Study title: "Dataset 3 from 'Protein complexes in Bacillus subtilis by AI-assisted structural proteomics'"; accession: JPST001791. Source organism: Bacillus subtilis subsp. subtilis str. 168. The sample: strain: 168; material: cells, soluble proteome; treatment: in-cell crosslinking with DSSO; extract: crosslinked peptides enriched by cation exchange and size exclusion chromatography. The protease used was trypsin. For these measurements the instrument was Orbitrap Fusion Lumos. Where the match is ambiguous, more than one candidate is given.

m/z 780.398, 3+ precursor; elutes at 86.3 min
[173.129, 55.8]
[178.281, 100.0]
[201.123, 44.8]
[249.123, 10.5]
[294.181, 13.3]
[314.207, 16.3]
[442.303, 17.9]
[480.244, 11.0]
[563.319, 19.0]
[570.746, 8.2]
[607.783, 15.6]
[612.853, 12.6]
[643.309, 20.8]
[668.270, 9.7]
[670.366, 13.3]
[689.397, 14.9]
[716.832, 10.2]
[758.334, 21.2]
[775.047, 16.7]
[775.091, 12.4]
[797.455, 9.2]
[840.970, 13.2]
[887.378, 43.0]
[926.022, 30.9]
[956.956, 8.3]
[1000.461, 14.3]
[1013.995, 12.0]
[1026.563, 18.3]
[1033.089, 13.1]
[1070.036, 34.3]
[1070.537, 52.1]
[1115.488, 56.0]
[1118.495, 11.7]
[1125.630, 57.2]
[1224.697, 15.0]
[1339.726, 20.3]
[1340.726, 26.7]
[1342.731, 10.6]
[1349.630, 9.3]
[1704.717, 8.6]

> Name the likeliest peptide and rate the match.
TVLLLSHFDVVDIEDYGEFK (99%)

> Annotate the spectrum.
173.129 → a2
201.123 → b2
294.181 → y2
314.207 → b3
480.244 → y4
563.319 → b10²⁺
607.783 → y10²⁺
612.853 → b11²⁺
643.309 → y5
670.366 → b12²⁺
758.334 → y6
887.378 → y7
956.956 → y16²⁺
1000.461 → y8
1026.563 → b9
1070.036 → y18²⁺
1070.537 → y18²⁺ 13C
1115.488 → y9
1125.630 → b10
1224.697 → b11
1339.726 → b12
1340.726 → b12 13C

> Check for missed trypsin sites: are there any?
No missed sites.

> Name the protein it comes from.
Uncharacterized protein YqjN (yqjN, P54551), residues 76 to 95.

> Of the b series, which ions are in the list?
b2, b3, b9, b10, b11 and b12.